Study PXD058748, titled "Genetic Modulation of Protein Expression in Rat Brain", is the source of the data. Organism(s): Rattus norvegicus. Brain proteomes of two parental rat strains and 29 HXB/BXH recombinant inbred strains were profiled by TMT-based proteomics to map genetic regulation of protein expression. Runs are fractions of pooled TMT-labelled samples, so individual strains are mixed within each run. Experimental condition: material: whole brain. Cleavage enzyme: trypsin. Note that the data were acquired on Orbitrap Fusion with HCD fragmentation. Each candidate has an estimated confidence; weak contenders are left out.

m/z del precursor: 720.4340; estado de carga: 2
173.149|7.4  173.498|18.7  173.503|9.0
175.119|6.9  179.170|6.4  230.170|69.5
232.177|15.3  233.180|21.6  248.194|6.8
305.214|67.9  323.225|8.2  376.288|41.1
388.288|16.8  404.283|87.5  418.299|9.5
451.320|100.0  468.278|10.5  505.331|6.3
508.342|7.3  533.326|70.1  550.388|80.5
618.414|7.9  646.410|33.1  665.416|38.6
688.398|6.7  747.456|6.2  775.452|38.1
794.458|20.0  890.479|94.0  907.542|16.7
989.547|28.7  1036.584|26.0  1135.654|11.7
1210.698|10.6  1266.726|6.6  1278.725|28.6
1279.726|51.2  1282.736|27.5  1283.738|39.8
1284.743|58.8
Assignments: 451.320 -> y1, 890.479 -> b5, 550.388 -> y2, 533.326 -> b2, 305.214 -> tag ion, 665.416 -> y3, 775.452 -> b4, 646.410 -> b3, 989.547 -> b6, 794.458 -> y4, 907.542 -> y5, 418.299 -> b1, 618.414 -> a3, 505.331 -> a2, 747.456 -> a4
Peptide call: [TMTpro]-LDLEDVK[TMTpro]
ID confidence: very strong
Other contenders: none
Calculated monoisotopic mass: 1438.8528 Da; Error: +0.4 ppm; Bond coverage: 6 of 6; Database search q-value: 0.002; Species: Rattus norvegicus; Precursor neutral mass: 1438.853 Da; Order taken from the database: none